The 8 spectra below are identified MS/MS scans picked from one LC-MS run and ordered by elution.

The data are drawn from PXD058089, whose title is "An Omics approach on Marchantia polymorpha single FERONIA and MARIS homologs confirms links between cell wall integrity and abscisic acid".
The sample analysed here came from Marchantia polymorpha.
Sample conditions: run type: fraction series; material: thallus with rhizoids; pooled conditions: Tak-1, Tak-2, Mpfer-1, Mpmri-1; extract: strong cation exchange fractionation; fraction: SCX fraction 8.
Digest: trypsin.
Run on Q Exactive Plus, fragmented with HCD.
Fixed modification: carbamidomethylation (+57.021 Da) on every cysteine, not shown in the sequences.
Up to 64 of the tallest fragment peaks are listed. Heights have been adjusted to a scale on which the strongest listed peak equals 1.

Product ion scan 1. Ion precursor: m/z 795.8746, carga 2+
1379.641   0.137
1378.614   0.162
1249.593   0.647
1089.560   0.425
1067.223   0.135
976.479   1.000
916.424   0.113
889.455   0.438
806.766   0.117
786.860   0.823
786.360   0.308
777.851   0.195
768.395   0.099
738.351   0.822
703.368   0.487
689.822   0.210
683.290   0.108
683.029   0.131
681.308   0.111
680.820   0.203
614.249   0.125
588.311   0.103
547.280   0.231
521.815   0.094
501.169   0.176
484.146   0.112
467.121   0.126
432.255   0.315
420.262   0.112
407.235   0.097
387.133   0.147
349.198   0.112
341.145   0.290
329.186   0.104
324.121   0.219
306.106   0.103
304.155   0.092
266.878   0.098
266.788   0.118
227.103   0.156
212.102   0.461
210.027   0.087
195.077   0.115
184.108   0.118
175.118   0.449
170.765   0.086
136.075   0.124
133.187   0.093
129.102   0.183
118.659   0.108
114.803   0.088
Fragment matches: 175.12: y1, 432.26: y3, 547.28: y4, 703.37: y6, 889.46: y7, 976.48: y8, 1089.56: y9, 1249.59: y10, 689.82: y11++, 738.35: y12++, 212.10: b2, 341.15: b3, 501.17: b4, 614.25: b5, 680.82: y11-H2O++, 681.31: y11-NH3++, 195.08: b2-NH3, 324.12: b3-NH3, 484.15: b4-NH3, 683.29: b6-H2O, 184.11: a2, 786.36: precursor-H2O++, 786.86: precursor-NH3++, 227.10: int. PE, 387.13: int. PEC
Suggested sequence: NPECLSWGVDKER with an M+1 precursor [very strong, 99%]
Modified residues: only the fixed ones
Intensity explained: 74%

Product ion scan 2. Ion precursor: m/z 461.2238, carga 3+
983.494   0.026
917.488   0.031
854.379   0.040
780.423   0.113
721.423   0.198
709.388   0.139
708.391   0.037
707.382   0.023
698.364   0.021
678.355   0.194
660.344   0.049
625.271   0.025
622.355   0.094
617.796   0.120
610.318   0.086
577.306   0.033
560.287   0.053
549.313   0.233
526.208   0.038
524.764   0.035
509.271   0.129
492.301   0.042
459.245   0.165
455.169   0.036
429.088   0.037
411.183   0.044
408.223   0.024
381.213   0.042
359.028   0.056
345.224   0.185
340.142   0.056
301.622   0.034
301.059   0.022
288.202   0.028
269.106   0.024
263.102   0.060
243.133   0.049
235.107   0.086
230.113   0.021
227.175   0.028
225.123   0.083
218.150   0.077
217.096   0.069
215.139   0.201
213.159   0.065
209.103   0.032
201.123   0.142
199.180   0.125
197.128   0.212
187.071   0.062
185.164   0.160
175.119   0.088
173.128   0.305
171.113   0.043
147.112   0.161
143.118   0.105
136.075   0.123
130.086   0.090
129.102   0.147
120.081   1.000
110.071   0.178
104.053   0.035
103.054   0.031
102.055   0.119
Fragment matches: 147.11: y1, 218.15: y2, 381.21: y3, 509.27: y5, 610.32: y6, 709.39: y7, 780.42: y8, 917.49: y9, 459.25: y9++, 524.76: y10++, 560.29: y11++, 617.80: y12++, 263.10: b2, 301.62: b5++, 129.10: y1-H2O, 130.09: y1-NH3, 201.12: y2-NH3, 235.11: a2, 143.12: int. AV-CO, 171.11: int. AV, 187.07: int. DA, 209.10: int. HA, 230.11: int. TGA, 269.11: int. MH, 340.14: int. AMH, 411.18: int. AMHA, 455.17: int. DAMH, 104.05: Imm-M, 110.07: Imm-H, 120.08: Imm-F, 136.08: Imm-Y
Suggested sequence: FDAMHAVTGAYAK [very strong, 99%]
Modified residues: none
Precursor error: -0.0 ppm
Intensity explained: 54%
From protein: Phosphoglucomutase 1, chloroplastic (PGM1, A0A2R6W0K6)
Residues: 309-321

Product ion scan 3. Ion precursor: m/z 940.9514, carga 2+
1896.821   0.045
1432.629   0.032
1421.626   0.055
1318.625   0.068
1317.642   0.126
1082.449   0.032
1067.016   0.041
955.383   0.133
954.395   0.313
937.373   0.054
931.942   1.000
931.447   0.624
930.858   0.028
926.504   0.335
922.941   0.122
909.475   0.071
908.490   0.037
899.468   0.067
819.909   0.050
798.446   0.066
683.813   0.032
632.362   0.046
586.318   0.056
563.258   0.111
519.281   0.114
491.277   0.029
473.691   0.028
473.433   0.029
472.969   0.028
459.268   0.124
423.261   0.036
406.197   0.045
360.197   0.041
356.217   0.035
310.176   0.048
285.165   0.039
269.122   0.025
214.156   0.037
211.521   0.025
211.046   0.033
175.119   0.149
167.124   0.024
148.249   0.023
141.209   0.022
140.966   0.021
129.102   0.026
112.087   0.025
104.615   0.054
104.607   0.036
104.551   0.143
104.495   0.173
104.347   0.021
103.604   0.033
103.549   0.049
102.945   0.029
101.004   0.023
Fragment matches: 175.12: y1, 360.20: y3, 459.27: y4, 798.45: y7, 926.50: y8, 1317.64: y11, 285.17: b2, 563.26: b4, 954.40: b7, 1082.45: b8, 1421.63: b11, 908.49: y8-H2O, 909.48: y8-NH3, 937.37: b7-NH3, 931.45: precursor-H2O++, 931.94: precursor-NH3++, 112.09: Imm-R-NH3
Suggested sequence: QRYDFEDQPLEVGQR with an M+1 precursor [very strong, 99%]
Modified residues: none
Intensity explained: 63%
From protein: ABC transporter domain-containing protein (Mp_6g20200, A0AAF6BU34)
Residues: 454-468

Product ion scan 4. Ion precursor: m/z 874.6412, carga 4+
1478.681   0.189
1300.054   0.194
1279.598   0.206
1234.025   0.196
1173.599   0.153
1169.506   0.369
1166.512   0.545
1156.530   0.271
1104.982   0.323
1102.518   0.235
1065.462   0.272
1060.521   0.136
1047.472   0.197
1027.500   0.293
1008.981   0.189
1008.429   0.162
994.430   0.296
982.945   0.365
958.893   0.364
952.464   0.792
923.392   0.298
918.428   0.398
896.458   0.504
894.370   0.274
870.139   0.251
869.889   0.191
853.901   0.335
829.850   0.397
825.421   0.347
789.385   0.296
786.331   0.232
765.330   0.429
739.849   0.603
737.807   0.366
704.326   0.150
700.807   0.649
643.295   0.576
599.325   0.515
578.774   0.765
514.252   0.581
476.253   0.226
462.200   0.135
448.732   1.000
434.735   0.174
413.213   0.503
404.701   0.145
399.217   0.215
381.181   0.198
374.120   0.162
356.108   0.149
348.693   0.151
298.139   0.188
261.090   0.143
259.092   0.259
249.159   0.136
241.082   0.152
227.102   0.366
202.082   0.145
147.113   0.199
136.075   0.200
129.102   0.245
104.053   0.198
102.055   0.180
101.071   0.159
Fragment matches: 147.11: y1, 381.18: y3, 786.33: y6, 923.39: y7, 462.20: y7++, 994.43: y8, 1065.46: y9, 1166.51: y10, 1279.60: y11, 704.33: y12++, 1478.68: y13, 739.85: y13++, 789.39: y14++, 853.90: y15++, 918.43: y16++, 982.95: y17++, 1047.47: y18++, 1104.98: y19++, 1169.51: y20++, 1234.03: y21++, 599.33: b5, 348.69: b6++, 825.42: b7, 413.21: b7++, 896.46: b8, 448.73: b8++, 1027.50: b9, 514.25: b9++, 1156.53: b10, 578.77: b10++, 643.30: b11++, 700.81: b12++, 765.33: b13++, 829.85: b14++, 894.37: b15++, 958.89: b16++, 1008.43: b17++, 129.10: y1-H2O, 1102.52: y10-CH4SO, 404.70: b7-NH3++, 869.89: precursor-NH3++++, 227.10: int. PE, 241.08: int. EE-H2O, 259.09: int. EE, 261.09: int. ME, 298.14: int. PEA, 356.11: int. EED-H2O, 374.12: int. EED, 101.07: Imm-Q, 102.06: Imm-E, 104.05: Imm-M, 870.14: precursor-NH3++++ M+1
Suggested sequence: KRAENPEAMEEDEEEEVAQITAAHFEESM(ox)K with an M+2 precursor [very strong, 99%]
Modified residues: oxidation on M29
Intensity explained: 85%
From protein: Uncharacterized protein (AXG93_1200s1510, A0A176WJS4)
Residues: 724-753

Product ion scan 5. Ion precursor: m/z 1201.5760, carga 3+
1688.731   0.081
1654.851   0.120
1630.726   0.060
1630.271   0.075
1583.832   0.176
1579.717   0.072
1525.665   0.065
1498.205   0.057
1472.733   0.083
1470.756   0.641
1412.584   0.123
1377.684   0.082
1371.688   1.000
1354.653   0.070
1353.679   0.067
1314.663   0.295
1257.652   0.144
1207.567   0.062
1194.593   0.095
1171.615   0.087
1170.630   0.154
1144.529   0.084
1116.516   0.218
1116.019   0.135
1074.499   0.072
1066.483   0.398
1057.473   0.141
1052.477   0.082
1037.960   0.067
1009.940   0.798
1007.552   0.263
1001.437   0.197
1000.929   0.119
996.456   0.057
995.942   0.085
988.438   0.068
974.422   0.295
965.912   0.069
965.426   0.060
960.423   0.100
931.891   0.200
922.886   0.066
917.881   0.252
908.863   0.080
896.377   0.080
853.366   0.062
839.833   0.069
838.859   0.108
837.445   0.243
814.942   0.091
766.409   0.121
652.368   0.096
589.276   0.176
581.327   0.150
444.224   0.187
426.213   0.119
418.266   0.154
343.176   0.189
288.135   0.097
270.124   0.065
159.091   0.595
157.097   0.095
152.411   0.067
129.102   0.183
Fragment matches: 418.27: y4, 581.33: y5, 652.37: y6, 766.41: y7, 837.45: y8, 1007.55: y10, 1257.65: y12, 1314.66: y13, 1371.69: y14, 1470.76: y15, 1583.83: y16, 1498.21: y29++, 1630.27: y31++, 157.10: b2, 343.18: b3, 444.22: b4, 853.37: b15++, 917.88: b16++, 974.42: b17++, 1009.94: b18++, 1066.48: b19++, 1116.02: b20++, 1144.53: b21++, 1353.68: y14-H2O, 1354.65: y14-NH3, 426.21: b4-H2O, 589.28: b5-H2O, 908.86: b16-H2O++, 965.43: b17-H2O++, 965.91: b17-NH3++, 1000.93: b18-H2O++, 1001.44: b18-NH3++, 1057.47: b19-H2O++, 129.10: a2, 270.12: int. WT-H2O, 288.14: int. WT, 159.09: Imm-W, 1116.52: b20++ M+1
Suggested sequence: GVWTYSDDGKDHSEQELAIVGGSYGLANAYGTLK with an M+1 precursor [very strong, 99%]
Modified residues: none
Intensity explained: 78%

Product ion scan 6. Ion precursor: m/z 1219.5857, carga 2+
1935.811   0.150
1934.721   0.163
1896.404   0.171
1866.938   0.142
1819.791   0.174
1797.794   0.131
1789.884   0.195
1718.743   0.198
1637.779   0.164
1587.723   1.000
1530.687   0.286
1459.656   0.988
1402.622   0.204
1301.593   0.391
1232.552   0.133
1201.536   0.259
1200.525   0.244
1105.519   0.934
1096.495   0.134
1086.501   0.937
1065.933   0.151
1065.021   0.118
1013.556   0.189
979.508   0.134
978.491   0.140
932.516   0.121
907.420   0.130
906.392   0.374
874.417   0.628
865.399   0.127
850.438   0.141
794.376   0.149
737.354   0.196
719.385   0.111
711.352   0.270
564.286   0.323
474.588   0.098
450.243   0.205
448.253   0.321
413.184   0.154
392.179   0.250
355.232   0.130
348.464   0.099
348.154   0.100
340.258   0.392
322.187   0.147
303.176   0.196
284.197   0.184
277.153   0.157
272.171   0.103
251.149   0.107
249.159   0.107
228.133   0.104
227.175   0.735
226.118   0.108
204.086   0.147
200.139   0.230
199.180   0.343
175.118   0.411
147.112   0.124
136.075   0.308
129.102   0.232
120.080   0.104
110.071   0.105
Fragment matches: 175.12: y1, 303.18: y2, 450.24: y3, 564.29: y4, 711.35: y5, 874.42: y6, 1086.50: y8, 1200.53: y9, 1301.59: y10, 1402.62: y11, 1459.66: y12, 1530.69: y13, 1587.72: y14, 794.38: y14++, 1718.74: y15, 1819.79: y16, 227.18: b2, 340.26: b3, 719.39: b6, 850.44: b7, 978.49: b9, 199.18: a2, 249.16: int. LY-CO, 277.15: int. LY, 392.18: int. LYD, 120.08: Imm-F, 136.08: Imm-Y, 1201.54: y9 M+1
Suggested sequence: LILYDTMGAGTTNPDYFNFQR with an M+1 precursor [very strong, 99%]
Modified residues: none
Intensity explained: 60%
From protein: AB hydrolase-1 domain-containing protein (AXG93_1817s1020, A0A176VJW5)
Residues: 45-65

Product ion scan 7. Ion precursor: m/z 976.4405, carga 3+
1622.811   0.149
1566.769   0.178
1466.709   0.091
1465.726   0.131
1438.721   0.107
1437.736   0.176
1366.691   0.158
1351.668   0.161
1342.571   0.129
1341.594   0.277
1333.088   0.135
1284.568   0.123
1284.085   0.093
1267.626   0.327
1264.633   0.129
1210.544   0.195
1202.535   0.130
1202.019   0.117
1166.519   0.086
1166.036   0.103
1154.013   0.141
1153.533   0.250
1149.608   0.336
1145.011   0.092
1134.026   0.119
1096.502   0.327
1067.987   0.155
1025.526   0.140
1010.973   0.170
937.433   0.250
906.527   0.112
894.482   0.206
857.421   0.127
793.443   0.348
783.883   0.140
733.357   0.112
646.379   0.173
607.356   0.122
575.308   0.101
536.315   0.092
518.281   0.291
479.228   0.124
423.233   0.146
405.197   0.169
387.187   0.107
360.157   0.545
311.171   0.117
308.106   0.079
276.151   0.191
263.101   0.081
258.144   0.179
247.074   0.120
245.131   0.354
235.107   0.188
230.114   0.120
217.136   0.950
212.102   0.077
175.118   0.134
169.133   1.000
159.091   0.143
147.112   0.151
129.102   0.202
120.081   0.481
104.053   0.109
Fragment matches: 147.11: y1, 276.15: y2, 405.20: y3, 518.28: y4, 646.38: y5, 793.44: y6, 906.53: y7, 1149.61: y10, 575.31: y10++, 1264.63: y11, 1351.67: y12, 1465.73: y13, 733.36: y13++, 1566.77: y14, 783.88: y14++, 857.42: y15++, 937.43: y16++, 1010.97: y17++, 1067.99: y18++, 1096.50: y19++, 1153.53: y20++, 1210.54: y21++, 1284.09: y22++, 1341.59: y23++, 245.13: b2, 360.16: b3, 129.10: y1-H2O, 258.14: y2-H2O, 387.19: y3-H2O, 1145.01: y20-NH3++, 1202.02: y21-NH3++, 1333.09: y23-NH3++, 217.14: a2, 235.11: int. DF-CO, 247.07: int. MD, 263.10: int. DF, 308.11: int. FC, 104.05: Imm-M, 120.08: Imm-F
Suggested sequence: LMDFNNGNFCFTNSDGDAIFKLEEK with an M+1 precursor [very strong, 98%]
Modified residues: only the fixed ones
Intensity explained: 66%

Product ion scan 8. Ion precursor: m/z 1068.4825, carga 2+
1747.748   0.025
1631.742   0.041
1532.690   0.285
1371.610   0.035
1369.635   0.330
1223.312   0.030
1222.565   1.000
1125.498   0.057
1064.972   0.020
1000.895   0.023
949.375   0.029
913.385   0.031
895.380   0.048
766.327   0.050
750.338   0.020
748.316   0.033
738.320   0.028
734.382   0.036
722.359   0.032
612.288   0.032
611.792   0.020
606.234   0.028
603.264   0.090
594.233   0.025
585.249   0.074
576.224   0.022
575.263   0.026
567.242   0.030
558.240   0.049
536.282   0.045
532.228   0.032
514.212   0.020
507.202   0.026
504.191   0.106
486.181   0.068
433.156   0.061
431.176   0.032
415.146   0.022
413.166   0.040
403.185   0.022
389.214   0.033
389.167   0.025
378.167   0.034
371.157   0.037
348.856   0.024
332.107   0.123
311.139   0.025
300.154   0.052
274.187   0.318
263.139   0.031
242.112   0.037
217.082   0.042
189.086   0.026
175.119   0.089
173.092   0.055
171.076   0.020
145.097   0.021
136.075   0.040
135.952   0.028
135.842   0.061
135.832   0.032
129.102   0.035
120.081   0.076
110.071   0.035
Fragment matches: 175.12: y1, 274.19: y2, 389.21: y3, 536.28: y4, 722.36: y5, 1125.50: y9, 1222.57: y10, 611.79: y10++, 1369.64: y11, 1532.69: y12, 1631.74: y13, 173.09: b2, 389.17: b4, 504.19: b5, 603.26: b6, 766.33: b7, 913.39: b8, 242.11: b3-H2O, 371.16: b4-H2O, 486.18: b5-H2O, 585.25: b6-H2O, 748.32: b7-H2O, 895.38: b8-H2O, 145.10: a2, 575.26: a6, 171.08: int. TS-H2O, 189.09: int. TS, 217.08: int. SE, 263.14: int. VY, 311.14: int. YF, 332.11: int. SED, 378.17: int. DVY, 431.18: int. SEDV, 433.16: int. TSED, 120.08: Imm-F, 136.08: Imm-Y, 612.29: y10++ M+1
Suggested sequence: ATSEDVYFPGSQMWFDVR with an M+1 precursor [very strong, 99%]
Modified residues: none
Intensity explained: 81%
From protein: Probable glucan 1,3-alpha-glucosidase (AXG93_2139s1020, A0A176WKH6)
Residues: 758-775